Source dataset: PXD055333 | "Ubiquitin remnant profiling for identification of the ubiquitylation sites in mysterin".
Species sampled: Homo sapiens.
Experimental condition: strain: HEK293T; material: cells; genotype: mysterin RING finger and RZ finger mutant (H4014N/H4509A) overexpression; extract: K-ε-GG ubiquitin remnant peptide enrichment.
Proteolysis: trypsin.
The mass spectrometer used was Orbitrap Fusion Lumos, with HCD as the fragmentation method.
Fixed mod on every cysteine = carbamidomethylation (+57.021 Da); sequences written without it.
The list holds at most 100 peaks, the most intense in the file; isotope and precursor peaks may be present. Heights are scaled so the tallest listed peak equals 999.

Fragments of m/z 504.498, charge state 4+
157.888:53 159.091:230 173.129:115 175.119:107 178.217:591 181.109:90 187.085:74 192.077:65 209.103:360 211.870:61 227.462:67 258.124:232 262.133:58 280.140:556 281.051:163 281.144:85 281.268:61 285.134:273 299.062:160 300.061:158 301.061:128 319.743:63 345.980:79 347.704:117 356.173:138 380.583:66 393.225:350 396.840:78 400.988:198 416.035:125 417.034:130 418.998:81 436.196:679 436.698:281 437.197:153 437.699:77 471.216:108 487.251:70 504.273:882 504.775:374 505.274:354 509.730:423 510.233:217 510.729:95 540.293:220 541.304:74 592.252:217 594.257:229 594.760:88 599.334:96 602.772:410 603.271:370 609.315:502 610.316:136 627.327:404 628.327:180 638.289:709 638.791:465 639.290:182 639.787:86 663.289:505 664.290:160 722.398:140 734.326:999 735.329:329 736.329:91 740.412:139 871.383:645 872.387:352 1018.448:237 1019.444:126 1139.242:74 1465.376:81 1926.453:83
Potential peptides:
* AHALFSLAWFHAACQER - 0.99
Formula: C92H131N27O23S | Calculated monoisotopic mass: 2013.9632 Da | Matched intensity: 72% | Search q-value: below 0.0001 | From protein: Cytoplasmic dynein 2 heavy chain 1 (DYNC2H1, Q8NCM8) | Protein's organism: Homo sapiens | Order not fixed by the main ion series: A1-H2, C14-E16
Marked peaks:
  734.33 y6
  638.29 y10 2+
  436.20 y7 2+
  871.38 y7
  280.14 b3
  663.29 y5
  609.32 b6-H2O
  638.79 y10 2+ isotope
  509.73 y8 2+
  602.77 y9 2+
  627.33 b6
  603.27 y9 2+ isotope
  209.10 b2
  872.39 y7 isotope
  393.23 b4
  735.33 y6 isotope
  436.70 y7 2+ isotope
  285.13 internal FH
  1018.45 y8
  258.12 internal AW
  159.09 W immonium
  594.26 y9-NH3 2+
  540.29 b5
  592.25 y4
  510.23 y8 2+ isotope
  639.29 y10 2+ 2nd isotope
  628.33 b6 isotope
  664.29 y5 isotope
  437.20 y7 2+ 2nd isotope
  722.40 b7-H2O
  740.41 b7
  356.17 internal FHA
  610.32 b6-H2O isotope
  1019.44 y8 isotope
  471.22 internal WFH
  175.12 y1
  599.33 a6
  736.33 y6 2nd isotope
  181.11 a2
  594.76 y9-NH3 2+ isotope
  639.79 y10 2+ 3rd isotope
  281.14 b3 isotope
  437.70 y7 2+ 3rd isotope
  262.13 b3-H2O